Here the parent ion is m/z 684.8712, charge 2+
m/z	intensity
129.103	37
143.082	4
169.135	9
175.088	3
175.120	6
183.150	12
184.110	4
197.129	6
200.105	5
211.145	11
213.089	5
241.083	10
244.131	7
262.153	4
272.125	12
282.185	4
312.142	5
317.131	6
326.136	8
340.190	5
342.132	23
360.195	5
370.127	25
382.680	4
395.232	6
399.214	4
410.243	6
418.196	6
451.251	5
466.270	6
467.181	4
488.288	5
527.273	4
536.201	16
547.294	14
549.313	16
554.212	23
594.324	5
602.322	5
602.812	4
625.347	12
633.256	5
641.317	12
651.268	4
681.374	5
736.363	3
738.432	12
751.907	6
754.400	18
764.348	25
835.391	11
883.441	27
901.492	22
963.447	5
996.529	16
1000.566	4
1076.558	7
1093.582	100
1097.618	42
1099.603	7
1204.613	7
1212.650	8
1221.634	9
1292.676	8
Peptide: (cam)-VDPVYIHLAER
Posterior probability: 0.70
Not ruled out: VD(cam)PVYIHLAER [0.10]; none of these [0.20]
Neutral mass: 1367.728 Da
Peak identities under the best match: 129.103 (a1); 175.120 (y1); 244.131 (a2); 272.125 (b2); 360.195 (internal PVY); 451.251 (y7^2); 488.288 (y4); 549.313 (y9^2); 625.347 (y5); 738.432 (y6); 901.492 (y7); 1000.566 (y8); 1097.618 (y9); 1212.650 (y10)

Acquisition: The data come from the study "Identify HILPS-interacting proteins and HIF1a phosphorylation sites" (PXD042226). The sample is from Homo sapiens. Experimental condition: material: RNA pull-down eluate; treatment: bait: biotinylated antisense HILPS RNA (control). Protein cleavage by trypsin. The peptide ions were fragmented by HCD; the mass spectrometer was Q Exactive.